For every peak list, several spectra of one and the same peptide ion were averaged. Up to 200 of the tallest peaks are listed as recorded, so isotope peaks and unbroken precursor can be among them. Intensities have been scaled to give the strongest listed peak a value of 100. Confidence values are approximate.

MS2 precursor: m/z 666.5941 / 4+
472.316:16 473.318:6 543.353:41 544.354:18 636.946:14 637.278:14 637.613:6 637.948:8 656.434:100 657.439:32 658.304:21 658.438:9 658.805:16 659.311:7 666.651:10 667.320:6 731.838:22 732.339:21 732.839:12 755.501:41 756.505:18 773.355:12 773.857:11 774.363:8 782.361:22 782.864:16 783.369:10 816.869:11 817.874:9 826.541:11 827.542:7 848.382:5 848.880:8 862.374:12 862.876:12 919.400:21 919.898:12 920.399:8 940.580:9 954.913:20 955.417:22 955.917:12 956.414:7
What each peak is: 472.316 y4, 473.318 y4 isotope, 543.353 y5, 544.354 y5 isotope, 636.946 b16^3+, 637.278 b16^3+ isotope, 637.613 b16^3+ 2nd isotope, 637.948 b16^3+ 3rd isotope, 656.434 y6, 657.439 y6 isotope, 658.304 b11^2+, 658.438 y6 2nd isotope, 658.805 b11^2+ isotope, 659.311 b11^2+ 2nd isotope, 731.838 b12^2+, 732.339 b12^2+ isotope, 732.839 b12^2+ 2nd isotope, 755.501 y7, 756.505 y7 isotope, 773.355 b13-H2O^2+, 773.857 b13-H2O^2+ isotope, 774.363 b13-H2O^2+ 2nd isotope, 782.361 b13^2+, 782.864 b13^2+ isotope, 783.369 b13^2+ 2nd isotope, 826.541 y8, 827.542 y8 isotope, 862.374 b14^2+, 862.876 b14^2+ isotope, 919.400 b15^2+, 919.898 b15^2+ isotope, 920.399 b15^2+ 2nd isotope, 940.580 y9, 954.913 b16^2+, 955.417 b16^2+ isotope, 955.917 b16^2+ 2nd isotope, 956.414 b16^2+ 3rd isotope
Top candidate: HSIYSNC[Carbamidomethyl]RPTVFTC[Carbamidomethyl]NAVLAALLR, fairly confident
Elemental formula: C116H187N35O33S2 | Calculated mass: 2662.3472 Da | Intensity explained: 93% | Order not shown by the fragments: H1-V11, A20-R23

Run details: Material from Zea mays was analysed. The experiment used CID for fragmentation.